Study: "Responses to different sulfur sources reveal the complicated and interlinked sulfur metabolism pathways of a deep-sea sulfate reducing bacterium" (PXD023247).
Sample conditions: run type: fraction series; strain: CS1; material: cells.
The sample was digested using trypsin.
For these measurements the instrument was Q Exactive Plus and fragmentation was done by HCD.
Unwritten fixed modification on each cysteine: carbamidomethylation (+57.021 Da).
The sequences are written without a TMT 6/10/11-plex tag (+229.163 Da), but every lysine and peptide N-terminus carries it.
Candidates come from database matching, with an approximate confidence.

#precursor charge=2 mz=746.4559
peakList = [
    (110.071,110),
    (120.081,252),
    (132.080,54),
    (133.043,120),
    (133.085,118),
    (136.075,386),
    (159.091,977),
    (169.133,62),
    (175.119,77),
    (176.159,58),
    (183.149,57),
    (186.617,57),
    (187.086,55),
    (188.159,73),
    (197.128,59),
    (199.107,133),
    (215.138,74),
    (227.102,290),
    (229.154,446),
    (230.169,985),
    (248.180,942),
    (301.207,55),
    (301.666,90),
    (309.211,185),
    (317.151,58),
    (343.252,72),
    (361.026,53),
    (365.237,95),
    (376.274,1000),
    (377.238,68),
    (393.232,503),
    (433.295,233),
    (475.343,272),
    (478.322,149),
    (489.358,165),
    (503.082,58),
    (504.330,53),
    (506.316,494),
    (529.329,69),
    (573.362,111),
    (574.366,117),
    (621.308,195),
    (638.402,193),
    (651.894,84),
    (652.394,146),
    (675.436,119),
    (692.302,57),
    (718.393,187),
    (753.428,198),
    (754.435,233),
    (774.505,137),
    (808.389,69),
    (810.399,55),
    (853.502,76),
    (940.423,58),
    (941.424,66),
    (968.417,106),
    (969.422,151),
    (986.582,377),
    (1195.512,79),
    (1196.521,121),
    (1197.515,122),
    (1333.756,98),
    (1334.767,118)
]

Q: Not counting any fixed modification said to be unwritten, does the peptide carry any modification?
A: No, there is none to report.

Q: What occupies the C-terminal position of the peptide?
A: K, that is, lysine.

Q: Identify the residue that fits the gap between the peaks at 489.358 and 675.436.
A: The residue mass of tryptophan (W) is 186.079, which matches the gap of 186.078.

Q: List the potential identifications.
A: YIPDVWLK
Reliability: very strong

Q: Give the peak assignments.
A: imm(Y) (136.075), imm(W) (159.091), cleaved tag (230.169), a1 (365.237), y1 (376.274), b1 (393.232), a2 (478.322), y2 (489.358), b2 (506.316), y3 (675.436), b4 (718.393), y4 (774.505), y6 (986.582)

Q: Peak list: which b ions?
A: b1, b2 and b4.